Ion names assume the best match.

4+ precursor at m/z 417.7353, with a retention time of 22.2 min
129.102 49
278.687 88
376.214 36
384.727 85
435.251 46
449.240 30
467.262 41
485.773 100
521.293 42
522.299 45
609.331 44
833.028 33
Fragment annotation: 278.687 [y4^2] | 384.727 [y6^2 +PD] | 435.251 [y7^2 +T] | 485.773 [y8^2 +T] | 521.293 [y9^2 +A] | 376.214 [y6-17^2] | 467.262 [b5-18] | 609.331 [b7-18]
Candidates, best first:
1. EAGKVAAATTPDKPRR	90%
Mods: none | Error: +0.4 ppm | Intensity explained: 75% | Bond coverage: 5 of 15 | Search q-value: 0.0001 | Observed mass: 1666.912 Da

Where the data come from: The study covers Leishmania tarentolae and Trypanosoma cruzi cruzi. Peptides were produced with trypsin as the protease. The mass spectrometer used for acquisition was Q Exactive.